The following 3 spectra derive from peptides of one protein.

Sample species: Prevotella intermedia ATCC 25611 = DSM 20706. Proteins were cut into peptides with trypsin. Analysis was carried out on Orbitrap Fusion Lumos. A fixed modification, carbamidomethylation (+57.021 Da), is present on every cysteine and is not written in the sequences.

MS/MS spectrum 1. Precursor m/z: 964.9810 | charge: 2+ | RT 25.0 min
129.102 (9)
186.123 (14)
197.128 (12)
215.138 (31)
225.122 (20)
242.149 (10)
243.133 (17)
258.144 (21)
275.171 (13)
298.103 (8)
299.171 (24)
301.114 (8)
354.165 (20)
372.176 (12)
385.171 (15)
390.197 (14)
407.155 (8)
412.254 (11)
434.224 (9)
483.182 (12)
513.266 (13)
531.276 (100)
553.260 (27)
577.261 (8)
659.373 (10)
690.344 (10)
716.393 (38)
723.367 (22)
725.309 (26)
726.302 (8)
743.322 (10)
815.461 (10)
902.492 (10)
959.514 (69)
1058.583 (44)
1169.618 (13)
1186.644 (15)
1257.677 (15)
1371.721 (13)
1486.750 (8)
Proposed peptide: ELEADNAQVGSVGKPSAEK
Confidence in the match: 0.99
Identified fragments:
129.102 (9) "y_1-H2O"
186.123 (14) "internal GK"
197.128 (12) "n/a"
215.138 (31) "a_2"
225.122 (20) "b_2-H2O"
242.149 (10) "n/a"
243.133 (17) "b_2"
258.144 (21) "y_2-H2O"
275.171 (13) "n/a"
298.103 (8) "n/a"
299.171 (24) "internal AQV"
301.114 (8) "internal ADN"
354.165 (20) "b_3-H2O"
372.176 (12) "b_3"
385.171 (15) "internal PSAE"
390.197 (14) "n/a"
407.155 (8) "n/a"
412.254 (11) "n/a"
434.224 (9) "y_4"
483.182 (12) "n/a"
513.266 (13) "y_5-H2O"
531.276 (100) "y_5"
553.260 (27) "n/a"
577.261 (8) "n/a"
659.373 (10) "y_6"
690.344 (10) "n/a"
716.393 (38) "y_7"
723.367 (22) "n/a"
725.309 (26) "b_7-H2O"
726.302 (8) "n/a"
743.322 (10) "b_7"
815.461 (10) "y_8"
902.492 (10) "y_9"
959.514 (69) "y_10"
1058.583 (44) "y_11"
1169.618 (13) "y_12-NH3"
1186.644 (15) "y_12"
1257.677 (15) "y_13"
1371.721 (13) "y_14"
1486.750 (8) "y_15"

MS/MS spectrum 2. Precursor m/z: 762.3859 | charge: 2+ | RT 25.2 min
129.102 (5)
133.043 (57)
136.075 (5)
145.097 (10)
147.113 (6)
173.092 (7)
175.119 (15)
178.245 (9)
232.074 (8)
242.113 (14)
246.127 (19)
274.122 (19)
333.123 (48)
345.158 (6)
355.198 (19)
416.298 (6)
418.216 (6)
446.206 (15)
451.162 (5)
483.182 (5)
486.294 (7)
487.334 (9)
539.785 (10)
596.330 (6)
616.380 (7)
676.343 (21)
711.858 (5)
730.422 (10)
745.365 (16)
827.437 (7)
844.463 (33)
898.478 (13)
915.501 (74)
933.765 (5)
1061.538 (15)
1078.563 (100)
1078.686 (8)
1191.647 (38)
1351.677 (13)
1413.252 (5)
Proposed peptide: TACLYANNEALKR
Confidence in the match: 0.99
Identified fragments:
129.102 (5) "n/a"
133.043 (57) "immonium C(cam)"
136.075 (5) "immonium Y"
145.097 (10) "a_2"
147.113 (6) "n/a"
173.092 (7) "b_2"
175.119 (15) "y_1"
178.245 (9) "n/a"
232.074 (8) "internal AC"
242.113 (14) "n/a"
246.127 (19) "internal CL-CO"
274.122 (19) "internal CL"
333.123 (48) "b_3"
345.158 (6) "internal ACL"
355.198 (19) "n/a"
416.298 (6) "y_3"
418.216 (6) "n/a"
446.206 (15) "b_4"
451.162 (5) "n/a"
483.182 (5) "n/a"
486.294 (7) "n/a"
487.334 (9) "y_4"
539.785 (10) "y_9++"
596.330 (6) "y_10++"
616.380 (7) "y_5"
676.343 (21) "y_11++"
711.858 (5) "y_12++"
730.422 (10) "y_6"
745.365 (16) "n/a"
827.437 (7) "y_7-NH3"
844.463 (33) "y_7"
898.478 (13) "y_8-NH3"
915.501 (74) "y_8"
933.765 (5) "n/a"
1061.538 (15) "y_9-NH3"
1078.563 (100) "y_9"
1078.686 (8) "n/a"
1191.647 (38) "y_10"
1351.677 (13) "y_11"
1413.252 (5) "n/a"

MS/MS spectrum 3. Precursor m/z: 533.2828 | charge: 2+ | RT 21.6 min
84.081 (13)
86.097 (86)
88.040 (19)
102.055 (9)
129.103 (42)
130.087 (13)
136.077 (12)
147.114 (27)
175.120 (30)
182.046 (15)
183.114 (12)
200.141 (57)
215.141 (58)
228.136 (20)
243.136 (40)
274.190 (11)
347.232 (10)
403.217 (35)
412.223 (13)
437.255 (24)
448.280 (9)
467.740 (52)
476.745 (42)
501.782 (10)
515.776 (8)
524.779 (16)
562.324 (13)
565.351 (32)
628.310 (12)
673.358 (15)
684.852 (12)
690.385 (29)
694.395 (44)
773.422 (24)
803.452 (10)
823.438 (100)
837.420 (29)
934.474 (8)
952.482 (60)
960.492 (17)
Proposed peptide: IEEEKYVR
Confidence in the match: 0.99
Identified fragments:
84.081 (13) "immonium K-NH3"
86.097 (86) "immonium L/I"
88.040 (19) "n/a"
102.055 (9) "immonium E"
129.103 (42) "n/a"
130.087 (13) "n/a"
136.077 (12) "immonium Y"
147.114 (27) "n/a"
175.120 (30) "y_1"
182.046 (15) "n/a"
183.114 (12) "n/a"
200.141 (57) "n/a"
215.141 (58) "a_2"
228.136 (20) "n/a"
243.136 (40) "b_2"
274.190 (11) "y_2"
347.232 (10) "n/a"
403.217 (35) "y_6-H2O++"
412.223 (13) "y_6++"
437.255 (24) "y_3"
448.280 (9) "n/a"
467.740 (52) "y_7-H2O++"
476.745 (42) "y_7++"
501.782 (10) "n/a"
515.776 (8) "n/a"
524.779 (16) "parent-NH3++"
562.324 (13) "n/a"
565.351 (32) "y_4"
628.310 (12) "n/a"
673.358 (15) "n/a"
684.852 (12) "n/a"
690.385 (29) "n/a"
694.395 (44) "y_5"
773.422 (24) "n/a"
803.452 (10) "n/a"
823.438 (100) "y_6"
837.420 (29) "n/a"
934.474 (8) "y_7-H2O"
952.482 (60) "y_7"
960.492 (17) "n/a"
Looks chimeric with: NLM(+15.99)QNTSIK/2 at m/z 532.77, with y_1 147.114, b_2 228.136, y_3 347.232, y_4 448.280, y_5 562.324, y_6 690.385, y_7 837.420

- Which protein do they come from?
  DNA mismatch repair protein MutS (mutS, A0AAD1BGT8).

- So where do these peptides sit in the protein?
  IEEEKYVR (309-316), TACLYANNEALKR (430-442), ELEADNAQVGSVGKPSAEK (850-868).

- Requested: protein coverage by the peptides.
  Coverage: 40 of 924 residues, 4%.